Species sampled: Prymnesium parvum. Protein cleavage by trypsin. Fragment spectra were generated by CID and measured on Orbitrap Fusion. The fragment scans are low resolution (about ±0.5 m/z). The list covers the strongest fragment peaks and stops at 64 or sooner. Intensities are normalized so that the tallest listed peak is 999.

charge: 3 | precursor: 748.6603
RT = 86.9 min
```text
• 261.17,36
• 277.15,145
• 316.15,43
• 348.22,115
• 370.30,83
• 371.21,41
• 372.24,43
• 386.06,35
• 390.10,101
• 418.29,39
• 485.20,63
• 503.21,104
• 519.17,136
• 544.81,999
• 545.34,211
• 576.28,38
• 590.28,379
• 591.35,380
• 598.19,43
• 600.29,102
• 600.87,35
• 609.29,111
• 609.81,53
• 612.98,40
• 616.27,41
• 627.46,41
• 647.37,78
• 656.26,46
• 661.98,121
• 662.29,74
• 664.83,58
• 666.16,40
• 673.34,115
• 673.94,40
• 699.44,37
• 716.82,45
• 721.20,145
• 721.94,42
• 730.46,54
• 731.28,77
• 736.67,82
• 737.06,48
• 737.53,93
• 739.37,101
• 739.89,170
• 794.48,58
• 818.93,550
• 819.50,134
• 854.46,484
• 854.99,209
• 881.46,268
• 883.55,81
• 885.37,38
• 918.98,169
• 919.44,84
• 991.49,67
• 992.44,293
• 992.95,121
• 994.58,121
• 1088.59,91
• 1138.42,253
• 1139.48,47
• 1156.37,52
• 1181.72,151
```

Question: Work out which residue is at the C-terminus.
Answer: It is arginine (R).

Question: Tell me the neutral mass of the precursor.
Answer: 2242.959 Da; that is (m/z − 1.00728) times 3.

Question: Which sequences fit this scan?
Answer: EMFEAMC(+57.02)QEPPFETDVKR, 99%

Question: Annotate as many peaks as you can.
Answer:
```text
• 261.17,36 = b2
• 277.15,145 = none
• 316.15,43 = none
• 348.22,115 = none
• 370.30,83 = b6(2+)
• 371.21,41 = none
• 372.24,43 = none
• 386.06,35 = none
• 390.10,101 = b3-H2O
• 418.29,39 = none
• 485.20,63 = none
• 503.21,104 = none
• 519.17,136 = b4-H2O
• 544.81,999 = y9(2+)
• 545.34,211 = none
• 576.28,38 = none
• 590.28,379 = b5-H2O
• 591.35,380 = none
• 598.19,43 = none
• 600.29,102 = y5-H2O or y10-H2O(2+)
• 600.87,35 = none
• 609.29,111 = y10(2+)
• 609.81,53 = none
• 612.98,40 = none
• 616.27,41 = none
• 627.46,41 = b10(2+)
• 647.37,78 = none
• 656.26,46 = none
• 661.98,121 = y16(3+)
• 662.29,74 = none
• 664.83,58 = none
• 666.16,40 = none
• 673.34,115 = y11(2+)
• 673.94,40 = none
• 699.44,37 = none
• 716.82,45 = none
• 721.20,145 = b6-H2O
• 721.94,42 = none
• 730.46,54 = y6-NH3
• 731.28,77 = none
• 736.67,82 = none
• 737.06,48 = none
• 737.53,93 = none
• 739.37,101 = b6
• 739.89,170 = none
• 794.48,58 = none
• 818.93,550 = y13(2+)
• 819.50,134 = none
• 854.46,484 = y14(2+)
• 854.99,209 = none
• 881.46,268 = none
• 883.55,81 = none
• 885.37,38 = none
• 918.98,169 = y15(2+)
• 919.44,84 = none
• 991.49,67 = y8
• 992.44,293 = y16(2+)
• 992.95,121 = none
• 994.58,121 = none
• 1088.59,91 = y9
• 1138.42,253 = b9-H2O
• 1139.48,47 = b9-H2O isotope
• 1156.37,52 = b9
• 1181.72,151 = none
```

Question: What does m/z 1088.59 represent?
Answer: Ion y9 is the peak at m/z 1088.59: the last 9 residues (PPFETDVKR), charge 1+.

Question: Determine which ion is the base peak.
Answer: The signal at m/z 544.81 corresponds to y9(2+), namely the last 9 residues (PPFETDVKR), charge 2+.

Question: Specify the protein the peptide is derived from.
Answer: phosphoglycerate mutase (2,3-diphosphoglycerate-independent) (AB1Y20_001712, A0AB34KCV0), residues 266 to 283.

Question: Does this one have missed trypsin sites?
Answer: Missed cleavage count: 1; located after K17.